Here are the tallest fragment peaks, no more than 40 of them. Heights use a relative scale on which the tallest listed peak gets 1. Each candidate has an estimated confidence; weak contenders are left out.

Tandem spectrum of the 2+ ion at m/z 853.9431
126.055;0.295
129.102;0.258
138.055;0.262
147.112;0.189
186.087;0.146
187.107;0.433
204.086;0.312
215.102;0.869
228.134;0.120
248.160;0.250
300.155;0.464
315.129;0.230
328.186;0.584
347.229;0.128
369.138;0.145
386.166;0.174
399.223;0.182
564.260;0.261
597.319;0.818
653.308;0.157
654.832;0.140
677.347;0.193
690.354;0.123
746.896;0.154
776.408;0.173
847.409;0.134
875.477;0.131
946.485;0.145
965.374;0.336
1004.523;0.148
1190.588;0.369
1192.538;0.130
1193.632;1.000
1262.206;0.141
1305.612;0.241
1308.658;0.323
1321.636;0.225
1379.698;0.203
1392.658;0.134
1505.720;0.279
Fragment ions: 129.10 = y1-H2O; 147.11 = y1; 187.11 = a2; 215.10 = b2; 248.16 = y2; 300.16 = internal LAD; 328.19 = b3; 347.23 = y3; 399.22 = b4; 597.32 = y10²⁺; 654.83 = y11²⁺; 690.35 = y12²⁺; 746.90 = y13²⁺; 1193.63 = y10; 1308.66 = y11; 1379.70 = y12
Matches:
#1 DVLADPMYNNKVVTK, probability 99%
Modifications: none | Elemental formula: C75H123N19O24S | Calculated mass: 1705.8709 Da | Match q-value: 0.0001 | Precursor neutral mass: 1705.872 Da | Order taken from the database: D1-V2, P6-V12

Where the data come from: Digest: trypsin.